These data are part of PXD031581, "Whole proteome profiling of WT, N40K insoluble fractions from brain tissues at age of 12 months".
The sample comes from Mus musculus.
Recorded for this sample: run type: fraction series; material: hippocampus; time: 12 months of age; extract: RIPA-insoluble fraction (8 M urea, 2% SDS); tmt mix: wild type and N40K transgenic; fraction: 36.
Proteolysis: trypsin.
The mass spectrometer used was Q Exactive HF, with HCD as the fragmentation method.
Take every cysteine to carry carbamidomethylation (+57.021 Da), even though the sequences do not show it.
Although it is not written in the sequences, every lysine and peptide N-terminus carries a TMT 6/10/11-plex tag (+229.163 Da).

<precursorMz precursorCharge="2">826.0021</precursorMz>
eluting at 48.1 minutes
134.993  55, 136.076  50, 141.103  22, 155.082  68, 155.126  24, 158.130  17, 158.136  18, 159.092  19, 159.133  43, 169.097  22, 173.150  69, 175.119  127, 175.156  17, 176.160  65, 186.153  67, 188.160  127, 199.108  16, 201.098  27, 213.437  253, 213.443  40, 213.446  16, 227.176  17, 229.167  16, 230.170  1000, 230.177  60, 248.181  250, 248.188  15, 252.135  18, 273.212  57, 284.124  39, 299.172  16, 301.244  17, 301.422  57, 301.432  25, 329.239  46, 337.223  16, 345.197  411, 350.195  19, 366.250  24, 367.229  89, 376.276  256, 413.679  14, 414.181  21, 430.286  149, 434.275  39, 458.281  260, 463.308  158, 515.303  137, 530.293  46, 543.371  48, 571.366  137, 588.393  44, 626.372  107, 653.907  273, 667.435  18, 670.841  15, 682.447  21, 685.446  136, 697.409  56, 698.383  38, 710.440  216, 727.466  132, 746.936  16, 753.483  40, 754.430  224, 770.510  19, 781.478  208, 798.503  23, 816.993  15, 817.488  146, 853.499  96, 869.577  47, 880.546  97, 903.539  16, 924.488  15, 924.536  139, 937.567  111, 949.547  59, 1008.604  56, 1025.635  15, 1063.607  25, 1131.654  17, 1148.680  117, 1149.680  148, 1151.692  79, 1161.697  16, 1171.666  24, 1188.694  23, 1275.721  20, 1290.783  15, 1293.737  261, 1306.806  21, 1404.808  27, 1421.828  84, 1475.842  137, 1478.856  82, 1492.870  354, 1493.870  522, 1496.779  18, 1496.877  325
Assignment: DIIRAVGAYSK
Assignment confidence: 0.99
Could also be: none
Calculated mass: 1649.9870 Da
Share of listed intensity explained: 49%
Bond coverage: 10 of 10
Observed mass: 1649.990 Da
Residues whose order the peaks leave open: none
Labelled peaks:
m/z 376.28: y1
m/z 463.31: y2
m/z 626.37: y3
m/z 697.41: y4
m/z 754.43: y5
m/z 853.50: y6
m/z 924.54: y7
m/z 1306.81: y10
m/z 653.91: y10++
m/z 345.20: b1
m/z 458.28: b2
m/z 571.37: b3
m/z 727.47: b4
m/z 798.50: b5
m/z 1025.64: b8
m/z 1188.69: b9
m/z 1275.72: b10
m/z 1063.61: y8-NH3
m/z 710.44: b4-NH3
m/z 781.48: b5-NH3
m/z 880.55: b6-NH3
m/z 937.57: b7-NH3
m/z 1008.60: b8-NH3
m/z 1171.67: b9-NH3
m/z 430.29: a2
m/z 543.37: a3
m/z 770.51: a5
m/z 816.99: prec-H2O++
m/z 817.49: prec-NH3++
m/z 299.17: int(AVGA)
m/z 136.08: imm Y
m/z 230.17: cleaved tag